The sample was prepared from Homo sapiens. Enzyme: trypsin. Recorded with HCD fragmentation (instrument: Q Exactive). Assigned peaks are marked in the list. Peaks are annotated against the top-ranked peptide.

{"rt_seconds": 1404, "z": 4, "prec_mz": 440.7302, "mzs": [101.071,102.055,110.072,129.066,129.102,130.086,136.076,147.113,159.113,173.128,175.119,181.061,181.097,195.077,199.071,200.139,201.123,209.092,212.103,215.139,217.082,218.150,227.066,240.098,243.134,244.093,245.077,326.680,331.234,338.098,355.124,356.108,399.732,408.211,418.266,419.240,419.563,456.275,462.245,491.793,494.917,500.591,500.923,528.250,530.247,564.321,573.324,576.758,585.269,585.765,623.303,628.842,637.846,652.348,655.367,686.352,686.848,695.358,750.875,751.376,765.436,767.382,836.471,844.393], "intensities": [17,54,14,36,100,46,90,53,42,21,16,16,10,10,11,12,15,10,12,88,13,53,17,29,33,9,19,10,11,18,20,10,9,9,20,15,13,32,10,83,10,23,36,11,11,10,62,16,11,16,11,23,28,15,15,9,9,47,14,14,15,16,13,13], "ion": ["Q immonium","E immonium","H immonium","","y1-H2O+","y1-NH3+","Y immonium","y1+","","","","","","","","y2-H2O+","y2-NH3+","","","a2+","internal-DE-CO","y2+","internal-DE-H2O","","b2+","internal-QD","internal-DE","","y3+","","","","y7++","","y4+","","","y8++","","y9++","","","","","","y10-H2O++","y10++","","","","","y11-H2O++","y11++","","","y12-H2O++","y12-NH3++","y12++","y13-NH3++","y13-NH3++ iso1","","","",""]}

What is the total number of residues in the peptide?
Residue count: 15.

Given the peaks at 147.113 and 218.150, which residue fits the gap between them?
The spacing of 71.037 matches alanine (A), whose residue mass is 71.037.

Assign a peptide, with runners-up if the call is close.
1. LEQDEYALRSHSLAK, 0.99

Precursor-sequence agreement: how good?
m/z calculated: 440.7298. Resulting error: +0.9 ppm.